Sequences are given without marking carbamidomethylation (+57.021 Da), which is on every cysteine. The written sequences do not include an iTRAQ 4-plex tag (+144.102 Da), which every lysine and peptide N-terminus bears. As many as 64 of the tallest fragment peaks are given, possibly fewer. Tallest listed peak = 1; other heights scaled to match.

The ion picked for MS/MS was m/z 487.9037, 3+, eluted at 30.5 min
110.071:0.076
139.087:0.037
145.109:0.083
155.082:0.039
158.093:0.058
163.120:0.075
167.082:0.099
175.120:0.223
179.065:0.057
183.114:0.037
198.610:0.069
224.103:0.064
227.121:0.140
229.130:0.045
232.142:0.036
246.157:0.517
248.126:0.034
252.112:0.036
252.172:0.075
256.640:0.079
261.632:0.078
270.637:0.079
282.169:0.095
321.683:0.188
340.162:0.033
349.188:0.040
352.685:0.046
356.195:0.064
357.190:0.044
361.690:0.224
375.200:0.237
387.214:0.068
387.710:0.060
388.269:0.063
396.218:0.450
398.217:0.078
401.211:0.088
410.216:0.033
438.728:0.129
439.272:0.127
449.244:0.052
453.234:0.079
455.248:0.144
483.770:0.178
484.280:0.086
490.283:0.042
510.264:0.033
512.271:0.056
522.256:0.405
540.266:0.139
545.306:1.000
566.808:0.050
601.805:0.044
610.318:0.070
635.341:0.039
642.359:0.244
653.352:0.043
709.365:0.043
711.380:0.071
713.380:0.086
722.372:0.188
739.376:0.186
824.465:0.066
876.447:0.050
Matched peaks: 175.12 -> y1 +R | 246.16 -> y2 +A | 375.20 -> y3 +E | 545.31 -> y5 +GL | 642.36 -> y6 +P | 321.68 -> y6 2+ | 282.17 -> b1 +H | 198.61 -> b2 2+ +N | 453.23 -> b3 +G | 227.12 -> b3 2+ | 540.27 -> b4 +S | 270.64 -> b4 2+ | 653.35 -> b5 +L | 158.09 -> y1-NH3 | 229.13 -> y2-NH3 | 357.19 -> y3-H2O | 711.38 -> y7-H3PO4 | 356.20 -> y7-H3PO4 2+ | 824.47 -> y8-H3PO4 | 522.26 -> b4-H2O | 261.63 -> b4-H2O 2+ | 635.34 -> b5-H2O | 722.37 -> b6-H3PO4 | 361.69 -> b6-H3PO4 2+ | 410.22 -> b7-H3PO4 2+ | 876.45 -> b8-H3PO4 | 438.73 -> b8-H3PO4 2+ | 512.27 -> a4 | 455.25 -> parent-H3PO4 3+ | 155.08 -> internal PG | 110.07 -> imm H | 145.11 -> tag ion
Shortlist:
- HNGSLS[+79.9663]PGLEAR	0.99
PTMs: phosphorylation on S6; Calculated mass: 1460.6895 Da; Precursor error: -0.2 ppm; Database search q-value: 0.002; Source protein: 182 kDa tankyrase-1-binding protein (TNKS1BP1, Q9C0C2); Protein positions: 1380-1391; Precursor neutral mass: 1460.689 Da; Residues the ladder does not order: G8-L9

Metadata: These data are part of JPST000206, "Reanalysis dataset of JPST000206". Biological source: Homo sapiens. Recorded for this sample: strain: HCT116; material: cells; extract: IMAC phosphopeptide enrichment; itraq mix: metastatic clone (116, 117) and non-metastatic parent clone (114, 115). Proteins were proteolysed with trypsin. The instrument used was LTQ Orbitrap Velos.